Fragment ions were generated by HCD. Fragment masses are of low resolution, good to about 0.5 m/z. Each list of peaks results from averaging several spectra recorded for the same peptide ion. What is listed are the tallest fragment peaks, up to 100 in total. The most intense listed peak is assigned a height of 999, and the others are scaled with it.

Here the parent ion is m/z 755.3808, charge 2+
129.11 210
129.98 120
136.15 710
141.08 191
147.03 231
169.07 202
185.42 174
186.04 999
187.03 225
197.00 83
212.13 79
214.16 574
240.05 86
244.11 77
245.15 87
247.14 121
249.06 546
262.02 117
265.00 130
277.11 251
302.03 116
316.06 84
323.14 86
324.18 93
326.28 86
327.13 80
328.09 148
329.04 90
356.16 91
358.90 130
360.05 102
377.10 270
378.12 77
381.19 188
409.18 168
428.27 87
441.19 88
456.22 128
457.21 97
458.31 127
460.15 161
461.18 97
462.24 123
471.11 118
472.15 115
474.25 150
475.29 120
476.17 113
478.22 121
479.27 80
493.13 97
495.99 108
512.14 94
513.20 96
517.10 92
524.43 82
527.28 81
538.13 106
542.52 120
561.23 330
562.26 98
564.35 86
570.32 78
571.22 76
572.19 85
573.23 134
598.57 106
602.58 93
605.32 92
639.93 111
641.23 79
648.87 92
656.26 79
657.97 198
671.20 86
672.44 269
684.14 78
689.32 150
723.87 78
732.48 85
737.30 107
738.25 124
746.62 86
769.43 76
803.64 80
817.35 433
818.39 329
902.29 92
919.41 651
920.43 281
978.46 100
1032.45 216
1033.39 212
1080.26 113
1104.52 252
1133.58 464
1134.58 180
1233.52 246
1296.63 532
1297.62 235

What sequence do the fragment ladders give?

From precursor m/z 755.3808 and charge 2+, the neutral mass comes to 1508.747 Da.

From the C-terminus, the y series, with water plus one proton (19.018) as its origin:
y1 147.03: +128.01 = K/Q
y? 474.25: +327.22 = residues not identified by this step
y? 561.23: +86.98 = S
y? 689.32: +128.09 = K/Q
y? 818.39: +129.07 = E
y? 919.41: +101.02 = T
y? 1032.45: +113.04 = L/I
y? 1133.58: +101.13 = T
y? 1296.63: +163.05 = Y
Going from the last y ion to the whole peptide (MH+): 213.12 = tentatively G + R, or N + V, order unknown

b series, N-terminal residue first, counted from a proton (1.007):
b2 214.16: +213.15 = tentatively G + R, or N + V, order unknown
b3 377.10: +162.94 = Y
b4 478.22: +101.12 = T

So far the sequence reads (213.15 Da)YTLTE(K/Q)S(327.22 Da)(K/Q), with masses in place of the unread parts. L = Leu or Ile.

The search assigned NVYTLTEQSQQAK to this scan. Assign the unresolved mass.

213.15 = NV (calculated 213.111)
327.22 = QQA (calculated 327.154)
The whole peptide comes to 1508.747 Da, against 1508.747 measured.

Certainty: 0.99
Peak assignments:
y1-H2O 129.11
immonium Y 136.15
y1 147.03
a2 186.04
b2-NH3 197.00
b2 214.16
b3 377.10
b3 iso1 378.12
y4-H2O 456.22
b4-H2O 460.15
y4 474.25
b4 478.22
y5 561.23
y5 iso1 562.26
b5-H2O 573.23
y11++ 648.87
y6 689.32
precursor-H2O++ 746.62
y7 818.39
y8 919.41
y8 iso1 920.43
y9 1032.45
y10 1133.58
y10 iso1 1134.58
y11 1296.63
y11 iso1 1297.62